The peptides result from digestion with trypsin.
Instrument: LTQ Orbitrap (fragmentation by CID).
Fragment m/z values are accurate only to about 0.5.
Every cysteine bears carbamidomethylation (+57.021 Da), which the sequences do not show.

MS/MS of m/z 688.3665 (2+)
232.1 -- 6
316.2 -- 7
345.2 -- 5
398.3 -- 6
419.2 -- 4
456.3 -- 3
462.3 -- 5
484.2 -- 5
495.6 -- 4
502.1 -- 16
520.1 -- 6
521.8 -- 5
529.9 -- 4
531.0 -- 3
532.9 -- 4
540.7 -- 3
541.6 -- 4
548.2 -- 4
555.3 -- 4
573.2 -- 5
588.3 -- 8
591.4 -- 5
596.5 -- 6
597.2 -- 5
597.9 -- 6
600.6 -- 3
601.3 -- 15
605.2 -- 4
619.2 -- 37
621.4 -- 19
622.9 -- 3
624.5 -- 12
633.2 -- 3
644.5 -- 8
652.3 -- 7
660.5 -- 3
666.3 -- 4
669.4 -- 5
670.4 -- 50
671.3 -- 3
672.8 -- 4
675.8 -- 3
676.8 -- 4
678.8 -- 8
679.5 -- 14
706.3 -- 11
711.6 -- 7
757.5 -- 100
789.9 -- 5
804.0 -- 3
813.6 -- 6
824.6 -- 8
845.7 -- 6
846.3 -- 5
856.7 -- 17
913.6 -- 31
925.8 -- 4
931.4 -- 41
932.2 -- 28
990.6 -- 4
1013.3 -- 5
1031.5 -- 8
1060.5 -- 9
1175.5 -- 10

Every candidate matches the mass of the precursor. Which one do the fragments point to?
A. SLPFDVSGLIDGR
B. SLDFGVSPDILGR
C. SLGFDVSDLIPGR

The answer is B. b and y ions matched to peaks: 7 for A, 17 for B and 11 for C.

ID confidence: 99%
Peaks accounted for: y2+ = 232.1 | y3+ = 345.2 | y5+ = 573.2 | y6+ = 670.4 | y7+ = 757.5 | y8+ = 856.7 | y9+ = 913.6 | y10+ = 1060.5 | y11+ = 1175.5 | b3+ = 316.2 | b5+ = 520.1 | b6+ = 619.2 | b7+ = 706.3 | b10+ = 1031.5 | y5-H2O+ = 555.3 | y6-H2O+ = 652.3 | b5-H2O+ = 502.1 | b6-H2O+ = 601.3 | b10-H2O+ = 1013.3 | p-H2O++ = 679.5 | y6+ isotope = 671.3